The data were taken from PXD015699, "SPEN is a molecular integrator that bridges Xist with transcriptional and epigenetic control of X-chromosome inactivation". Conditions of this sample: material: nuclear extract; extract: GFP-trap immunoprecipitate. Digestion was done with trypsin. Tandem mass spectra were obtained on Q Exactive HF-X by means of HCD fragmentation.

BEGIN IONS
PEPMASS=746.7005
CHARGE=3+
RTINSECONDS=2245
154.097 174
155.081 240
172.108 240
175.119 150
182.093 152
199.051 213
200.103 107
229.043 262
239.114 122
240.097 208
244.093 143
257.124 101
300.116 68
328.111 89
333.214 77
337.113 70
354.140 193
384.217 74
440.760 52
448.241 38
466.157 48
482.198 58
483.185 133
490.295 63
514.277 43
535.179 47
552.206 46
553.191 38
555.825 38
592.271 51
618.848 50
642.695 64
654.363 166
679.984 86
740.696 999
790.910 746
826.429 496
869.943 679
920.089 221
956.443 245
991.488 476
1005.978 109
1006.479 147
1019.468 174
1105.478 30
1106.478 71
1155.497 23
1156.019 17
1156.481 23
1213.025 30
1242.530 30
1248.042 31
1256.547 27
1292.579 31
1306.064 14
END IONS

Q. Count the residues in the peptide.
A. Residues: 21.

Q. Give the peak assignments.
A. internal-AQ-CO = 172.11; y1+ = 175.12; internal-AQ = 200.10; b2-H2O+ = 239.11; b2-NH3+ = 240.10; internal-NE = 244.09; b2+ = 257.12; b3-NH3+ = 354.14; y7++ = 384.22; y8++ = 440.76; b4-H2O+ = 482.20; b4-NH3+ = 483.19; y9++ = 490.30; y5+ = 514.28; y11++ = 618.85; y12++ = 654.36; parent-H2O+++ = 740.70; y15++ = 790.91; y16++ = 826.43; y17++ = 869.94; y19++ = 991.49

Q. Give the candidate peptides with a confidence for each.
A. QQNESAGSEAQEVIPRPAGNR
Probability: 99%

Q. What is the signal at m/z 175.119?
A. m/z 175.119 is due to y1+, that is, the last residue (R), charge 1+.